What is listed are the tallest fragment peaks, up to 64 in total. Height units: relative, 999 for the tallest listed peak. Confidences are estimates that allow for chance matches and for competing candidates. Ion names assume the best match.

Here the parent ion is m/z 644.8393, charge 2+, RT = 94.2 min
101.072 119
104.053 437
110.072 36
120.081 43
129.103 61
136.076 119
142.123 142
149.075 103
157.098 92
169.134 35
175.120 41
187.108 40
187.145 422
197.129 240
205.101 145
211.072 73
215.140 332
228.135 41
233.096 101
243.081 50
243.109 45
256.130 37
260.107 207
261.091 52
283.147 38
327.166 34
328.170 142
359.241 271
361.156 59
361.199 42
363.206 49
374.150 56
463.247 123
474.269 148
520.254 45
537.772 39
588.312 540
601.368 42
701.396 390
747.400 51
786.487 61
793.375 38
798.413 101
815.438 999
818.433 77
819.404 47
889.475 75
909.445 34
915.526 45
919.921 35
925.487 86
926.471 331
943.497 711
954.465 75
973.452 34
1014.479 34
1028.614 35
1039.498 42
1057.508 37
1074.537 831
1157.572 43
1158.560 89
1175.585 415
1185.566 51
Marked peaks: 359.241 = y3 | 474.269 = y4 | 588.312 = y5 | 701.396 = y6 | 815.438 = y7 | 943.497 = y8 | 1074.537 = y9 | 537.772 = y9^2 | 1175.585 = y10 | 215.140 = b2 | 798.413 = y7-17 | 925.487 = y8-18 | 926.471 = y8-17 | 463.247 = y8-18^2 | 1057.508 = y9-17 | 1157.572 = y10-18 | 1158.560 = y10-17 | 197.129 = b2-18 | 328.170 = b3-18 | 187.145 = a2 | 205.101 = int(TM-28) | 228.135 = int(NL) | 233.096 = int(TM) | 243.109 = int(QN) | 260.107 = int(MQ) | 361.156 = int(TMQ) | 374.150 = int(MQN) | 101.072 = imm(Q) | 104.053 = imm(M)
First choice: LTMQNLNDRLA
Match probability: 0.50
Could also be: ITMQNLNDRLA (0.50)
I/L variants: identical fragment masses.
Neutral mass: 1287.664 Da

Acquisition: Taxon: Homo sapiens. Recorded for this sample: material: stimulated saliva; extract: LysC and trypsin digest; method: nano-LC C18 reversed phase, Q Exactive HF, top12 DDA HCD. Tandem mass spectra were obtained by HCD.